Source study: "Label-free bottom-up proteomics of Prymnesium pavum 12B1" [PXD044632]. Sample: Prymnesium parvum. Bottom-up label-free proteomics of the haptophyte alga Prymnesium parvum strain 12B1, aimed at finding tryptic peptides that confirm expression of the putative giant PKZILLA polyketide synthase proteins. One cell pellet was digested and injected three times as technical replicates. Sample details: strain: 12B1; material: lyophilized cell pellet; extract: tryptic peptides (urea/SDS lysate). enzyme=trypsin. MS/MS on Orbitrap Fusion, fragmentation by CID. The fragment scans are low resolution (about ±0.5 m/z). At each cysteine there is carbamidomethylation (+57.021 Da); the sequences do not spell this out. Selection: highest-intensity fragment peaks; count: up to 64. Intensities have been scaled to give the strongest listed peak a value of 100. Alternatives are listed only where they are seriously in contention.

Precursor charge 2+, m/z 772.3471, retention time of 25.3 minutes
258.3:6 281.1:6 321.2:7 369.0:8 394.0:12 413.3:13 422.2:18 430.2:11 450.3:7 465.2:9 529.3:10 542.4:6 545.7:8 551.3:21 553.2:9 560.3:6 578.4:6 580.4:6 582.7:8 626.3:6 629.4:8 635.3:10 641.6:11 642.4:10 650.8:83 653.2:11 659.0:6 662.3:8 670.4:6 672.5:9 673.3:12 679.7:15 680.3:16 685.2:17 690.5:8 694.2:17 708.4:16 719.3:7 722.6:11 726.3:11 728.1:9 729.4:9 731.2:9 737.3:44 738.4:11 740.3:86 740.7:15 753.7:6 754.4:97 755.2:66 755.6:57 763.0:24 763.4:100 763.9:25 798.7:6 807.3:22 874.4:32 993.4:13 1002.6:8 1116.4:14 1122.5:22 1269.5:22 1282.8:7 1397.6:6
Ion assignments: 422.2 -> y3 +M(+15.99)QK, 551.3 -> y4 +E, 737.3 -> y5 +W, 874.4 -> y6 +H, 1002.6 -> y7 +Q, 1116.4 -> y8 +N, 650.8 -> y10++ +PS, 694.2 -> y11++ +S, 542.4 -> b6, 670.4 -> b7 +Q, 807.3 -> b8 +H, 993.4 -> b9 +W, 1122.5 -> b10 +E, 1269.5 -> b11 +M(+15.99), 635.3 -> b11++, 1397.6 -> b12 +Q, 258.3 -> y2-NH3, 719.3 -> y5-H2O, 763.4 -> p-H2O++, 738.4 -> y5 isotope
Suggested sequence: VGSPSNQHWEM(+15.99)QK
Confidence in the match: almost certain, 99%
Other contenders: none in contention
Modified residues: oxidation on M11 | Calculated mass: 1542.6885 Da | Precursor mass error: -5.7 ppm | Matched intensity: 40% | Bonds covered: 10 of 12 | Neutral mass: 1542.680 Da